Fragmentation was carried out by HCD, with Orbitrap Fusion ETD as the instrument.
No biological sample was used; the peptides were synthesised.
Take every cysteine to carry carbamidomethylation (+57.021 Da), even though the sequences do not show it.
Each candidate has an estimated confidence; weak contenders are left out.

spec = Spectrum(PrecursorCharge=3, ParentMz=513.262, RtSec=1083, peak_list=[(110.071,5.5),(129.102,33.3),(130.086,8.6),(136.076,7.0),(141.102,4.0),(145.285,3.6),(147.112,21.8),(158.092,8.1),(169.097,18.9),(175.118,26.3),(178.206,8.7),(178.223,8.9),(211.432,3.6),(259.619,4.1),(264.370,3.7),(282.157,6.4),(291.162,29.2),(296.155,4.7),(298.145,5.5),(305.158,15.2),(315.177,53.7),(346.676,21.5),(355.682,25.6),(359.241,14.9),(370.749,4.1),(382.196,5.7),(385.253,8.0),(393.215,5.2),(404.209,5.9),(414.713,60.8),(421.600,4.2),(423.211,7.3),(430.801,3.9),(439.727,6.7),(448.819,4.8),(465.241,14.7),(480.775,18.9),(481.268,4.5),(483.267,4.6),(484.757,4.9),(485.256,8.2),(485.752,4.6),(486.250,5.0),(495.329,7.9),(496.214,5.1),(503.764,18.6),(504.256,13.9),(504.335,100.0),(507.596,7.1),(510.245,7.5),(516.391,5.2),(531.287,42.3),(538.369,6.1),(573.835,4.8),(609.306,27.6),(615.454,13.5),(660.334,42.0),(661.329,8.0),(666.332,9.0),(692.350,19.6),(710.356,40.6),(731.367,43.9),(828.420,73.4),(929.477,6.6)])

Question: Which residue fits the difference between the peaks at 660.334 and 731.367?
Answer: Here the gap is 71.033, a match for alanine (A) with its residue mass of 71.037.

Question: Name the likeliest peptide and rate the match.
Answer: ERHSVTPAEGDLAR
Estimated confidence: confident, 99%

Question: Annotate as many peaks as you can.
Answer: imm H (110.071); int PA-CO (141.102); y1-NH3 (158.092); int PA (169.097); y1 (175.118); b5-H2O++ (296.155); b5++ (305.158); b6-H2O++ (346.676); b6++ (355.682); y3 (359.241); b7++ (404.209); y8++ (414.713); b3 (423.211); b8++ (439.727); y9++ (465.241); b9++ (504.256); b4 (510.245); y5 (531.287); b5 (609.306); y6 (660.334); b6-H2O (692.350); b6 (710.356); y7 (731.367); y8 (828.420); y9 (929.477)

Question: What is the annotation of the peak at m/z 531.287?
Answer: The ion y5 gives the peak at m/z 531.287; it corresponds to the last 5 residues (GDLAR), charge 1+.

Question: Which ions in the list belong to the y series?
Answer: y1, y3, y5, y6, y7, y8 and y9.

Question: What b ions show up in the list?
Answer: b3, b4, b5, b6, b7, b8 and b9.